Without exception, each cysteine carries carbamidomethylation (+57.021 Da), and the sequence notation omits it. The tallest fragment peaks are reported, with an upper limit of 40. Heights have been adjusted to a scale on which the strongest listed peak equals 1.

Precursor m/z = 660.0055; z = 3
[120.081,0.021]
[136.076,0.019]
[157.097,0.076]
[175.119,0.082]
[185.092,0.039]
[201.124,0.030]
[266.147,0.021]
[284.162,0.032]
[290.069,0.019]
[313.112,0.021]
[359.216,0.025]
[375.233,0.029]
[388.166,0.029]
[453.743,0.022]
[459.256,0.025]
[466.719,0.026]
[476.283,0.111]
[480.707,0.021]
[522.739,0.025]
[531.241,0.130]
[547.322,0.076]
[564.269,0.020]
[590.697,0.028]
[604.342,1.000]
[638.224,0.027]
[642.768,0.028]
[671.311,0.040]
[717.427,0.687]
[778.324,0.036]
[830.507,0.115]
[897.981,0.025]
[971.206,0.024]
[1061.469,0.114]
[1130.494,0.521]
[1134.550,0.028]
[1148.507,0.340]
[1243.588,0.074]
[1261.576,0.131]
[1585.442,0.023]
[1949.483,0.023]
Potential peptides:
#1 SPVYSHFNESILGATSIR - confident, 99%
Modified residues: none | Elemental formula: C88H136N24O28 | Calculated mass: 1976.9956 Da | Matched intensity: 90%
Peak labels:
imm F 120.081
imm Y 136.076
a2 157.097
y1 175.119
b2 185.092
int. SI 201.124
b3-H2O 266.147
b3 284.162
y7++ 359.216
y3 375.233
y4-NH3 459.256
b8++ 466.719
y4 476.283
b9++ 531.241
y5 547.322
y6 604.342
b6 671.311
y7 717.427
y8 830.507
b9 1061.469
b10-H2O 1130.494
b10 1148.507
b11-H2O 1243.588
b11 1261.576

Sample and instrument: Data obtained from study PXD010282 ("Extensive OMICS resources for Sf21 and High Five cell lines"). Species in the dataset: Spodoptera frugiperda and Trichoplusia ni. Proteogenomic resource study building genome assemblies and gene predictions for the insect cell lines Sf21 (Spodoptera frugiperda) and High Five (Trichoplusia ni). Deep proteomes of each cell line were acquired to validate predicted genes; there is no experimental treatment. The sample: strain: High Five; material: cells; extract: tryptic peptides, high pH reversed-phase prefractionated; method: MaxQuant Andromeda peak list, HCD FTMS. For digestion, trypsin was used. Multiply charged fragments may be listed at their singly charged m/z, since the data were charge-deconvoluted.